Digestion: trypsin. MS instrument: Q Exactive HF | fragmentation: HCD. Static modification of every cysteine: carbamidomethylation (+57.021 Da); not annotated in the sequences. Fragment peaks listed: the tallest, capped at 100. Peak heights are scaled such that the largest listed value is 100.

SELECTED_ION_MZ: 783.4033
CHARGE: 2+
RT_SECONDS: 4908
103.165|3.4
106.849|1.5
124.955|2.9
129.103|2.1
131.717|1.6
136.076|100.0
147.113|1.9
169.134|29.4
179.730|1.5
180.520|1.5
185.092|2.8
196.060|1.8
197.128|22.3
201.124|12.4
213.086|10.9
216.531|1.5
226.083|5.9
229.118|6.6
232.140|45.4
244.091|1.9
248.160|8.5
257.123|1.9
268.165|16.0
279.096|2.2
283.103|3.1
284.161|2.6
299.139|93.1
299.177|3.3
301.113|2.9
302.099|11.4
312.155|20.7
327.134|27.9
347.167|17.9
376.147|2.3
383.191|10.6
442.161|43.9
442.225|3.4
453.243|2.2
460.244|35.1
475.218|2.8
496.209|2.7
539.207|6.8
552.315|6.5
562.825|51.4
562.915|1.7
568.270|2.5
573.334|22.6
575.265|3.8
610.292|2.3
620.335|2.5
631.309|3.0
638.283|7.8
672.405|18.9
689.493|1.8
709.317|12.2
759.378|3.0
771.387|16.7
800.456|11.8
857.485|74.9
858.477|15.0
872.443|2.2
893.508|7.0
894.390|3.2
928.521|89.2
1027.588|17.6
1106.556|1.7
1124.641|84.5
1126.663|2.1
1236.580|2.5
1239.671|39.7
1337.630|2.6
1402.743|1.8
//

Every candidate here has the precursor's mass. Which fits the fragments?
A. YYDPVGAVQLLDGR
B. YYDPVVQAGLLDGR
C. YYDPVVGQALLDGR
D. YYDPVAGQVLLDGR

D (YYDPVAGQVLLDGR). In terms of matched b and y ions, the counts are 17 for A, 16 for B, 16 for C and 20 for D.

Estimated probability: 99%
Identified fragments:
136.076  Imm-Y
169.134  int. PV-CO
185.092  int. DP-CO
197.128  int. PV
201.124  int. LD-CO
213.086  int. DP
229.118  int. LD
232.140  y2
257.123  int. AGQ
268.165  int. PVA
279.096  int. YD
299.139  a2
312.155  int. DPV
327.134  b2
347.167  y3
376.147  int. YDP
383.191  int. DPVA
442.161  b3
453.243  int. PVAGQ
475.218  int. YDPV
539.207  b4
552.315  int. PVAGQV
562.825  y11++
573.334  y5
620.335  y12++
638.283  b5
672.405  y6
709.317  b6
800.456  y7
857.485  y8
894.390  b8
928.521  y9
1027.588  y10
1106.556  b10
1124.641  y11
1239.671  y12
1402.743  y13